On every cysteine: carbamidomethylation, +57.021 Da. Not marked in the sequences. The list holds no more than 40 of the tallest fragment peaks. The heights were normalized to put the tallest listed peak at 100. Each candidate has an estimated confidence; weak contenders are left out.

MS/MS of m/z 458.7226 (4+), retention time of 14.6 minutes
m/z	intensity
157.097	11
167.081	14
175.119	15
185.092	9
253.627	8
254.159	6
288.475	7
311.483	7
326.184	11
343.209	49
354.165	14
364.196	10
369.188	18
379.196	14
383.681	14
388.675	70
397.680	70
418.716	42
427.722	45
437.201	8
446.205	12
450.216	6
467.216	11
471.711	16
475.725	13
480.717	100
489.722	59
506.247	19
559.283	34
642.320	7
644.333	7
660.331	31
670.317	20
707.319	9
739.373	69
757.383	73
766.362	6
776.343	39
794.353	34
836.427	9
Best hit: RPDHSGGSPSPPTSEPAR
Certainty: very high
Alternative assignments: none close
Modifications: none; Elemental formula: C75H118N26O28; Error: +0.2 ppm; Intensity explained: 89%; Backbone bonds with an ion: 12 of 17; Protein: Smad nuclear-interacting protein 1 (SNIP1, Q8TAD8); Measured neutral mass: 1830.861 Da; Residues whose order the peaks leave open: R1-P2, S5-G7, S14-E15, P16-A17
Identified fragments: 157.097 is int(SP-CO), 167.081 is int(SP-H2O), 175.119 is y1, 185.092 is int(SP), 253.627 is b4²⁺, 254.159 is b2, 326.184 is y3-NH3, 343.209 is y3, 354.165 is b7²⁺, 369.188 is b3, 379.196 is y7²⁺, 388.675 is b8-H2O²⁺, 397.680 is b8²⁺, 418.716 is y8-H2O²⁺, 427.722 is y8²⁺, 437.201 is b9-H2O²⁺, 446.205 is b9²⁺, 480.717 is b10-H2O²⁺, 489.722 is b10²⁺, 506.247 is b4, 559.283 is y5, 642.320 is y6-H2O, 660.331 is y6, 707.319 is b7, 739.373 is y7-H2O, 757.383 is y7, 766.362 is a8, 776.343 is b8-H2O, 794.353 is b8, 836.427 is y8-H2O

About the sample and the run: The biological source of the sample is Homo sapiens. Digestion of the proteins employed trypsin. These are HCD spectra.